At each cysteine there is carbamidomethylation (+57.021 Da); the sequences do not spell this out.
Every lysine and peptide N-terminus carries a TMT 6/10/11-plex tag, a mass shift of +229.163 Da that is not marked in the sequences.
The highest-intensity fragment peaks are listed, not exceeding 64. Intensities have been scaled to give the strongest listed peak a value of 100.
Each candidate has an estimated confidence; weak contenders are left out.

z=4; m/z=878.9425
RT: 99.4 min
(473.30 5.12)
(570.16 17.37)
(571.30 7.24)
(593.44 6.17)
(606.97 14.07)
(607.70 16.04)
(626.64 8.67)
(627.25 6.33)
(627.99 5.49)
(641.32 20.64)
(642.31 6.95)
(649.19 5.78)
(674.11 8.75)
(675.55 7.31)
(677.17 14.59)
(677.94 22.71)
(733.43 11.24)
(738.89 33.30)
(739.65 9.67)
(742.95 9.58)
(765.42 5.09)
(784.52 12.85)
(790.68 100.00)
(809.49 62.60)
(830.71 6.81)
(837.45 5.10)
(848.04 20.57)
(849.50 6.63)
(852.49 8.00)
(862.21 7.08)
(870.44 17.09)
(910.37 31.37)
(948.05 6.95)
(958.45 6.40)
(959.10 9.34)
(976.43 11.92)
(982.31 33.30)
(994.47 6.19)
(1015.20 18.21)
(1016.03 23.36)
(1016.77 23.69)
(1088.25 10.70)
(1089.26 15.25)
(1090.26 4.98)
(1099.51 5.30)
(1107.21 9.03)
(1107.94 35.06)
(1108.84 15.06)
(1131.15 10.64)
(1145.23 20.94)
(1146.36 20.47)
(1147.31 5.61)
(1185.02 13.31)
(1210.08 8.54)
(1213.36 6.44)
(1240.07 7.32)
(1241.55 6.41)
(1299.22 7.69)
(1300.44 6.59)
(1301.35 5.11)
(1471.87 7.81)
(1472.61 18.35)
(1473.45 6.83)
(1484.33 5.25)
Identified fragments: y2 +PK = 473.30, y3 +P = 570.16, y4 +A = 641.32, y9^2+ = 626.64, y14^2+ = 910.37, y14^3+ = 606.97, y16^2+ +PN = 1016.03, y18^2+ +PS = 1107.94, y18^3+ = 738.89, y20^2+ +PG = 1185.02, y21^3+ +G = 809.49, b4 = 674.11, b8 = 1088.25, b9 +G = 1145.23, b14^2+ = 790.68, b15^2+ +N = 848.04, b20^2+ = 1131.15, b26^2+ = 1472.61, y7-17 = 982.31, y3 iso1 = 571.30, y4 iso1 = 642.31
Possible peptides: {"QNSDPTSEGPGPSPNPPSWVRPDNEAPPK": "90%"}
Modifications: only the fixed ones
Formula: C147[13C]8H236N40[15N]2O51
Calculated mass: 3511.7374 Da
Error: +1.0 ppm
Share of listed intensity explained: 55%
Bonds covered: 11 of 28
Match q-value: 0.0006
Protein match: Misshapen-like kinase 1 (Mink1, Q9JM52)
Residues: 642-670
Protein's organism: Mus musculus
Precursor neutral mass: 3511.741 Da

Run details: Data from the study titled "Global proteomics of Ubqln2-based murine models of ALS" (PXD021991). The study covers Homo sapiens and Mus musculus. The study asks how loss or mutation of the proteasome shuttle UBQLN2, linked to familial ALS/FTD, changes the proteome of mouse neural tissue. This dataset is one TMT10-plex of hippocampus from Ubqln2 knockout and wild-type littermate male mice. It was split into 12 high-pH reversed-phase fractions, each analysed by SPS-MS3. Sample conditions: material: hippocampus; tmt channels: Ubqln2 knockout and wild type littermates mixed; method: TMT10-plex SPS-MS3, Orbitrap Fusion; fraction: 10. Cleaved with trypsin. Precursors were fragmented using CID. Fragments were measured at unit resolution, so match them within 0.5 m/z.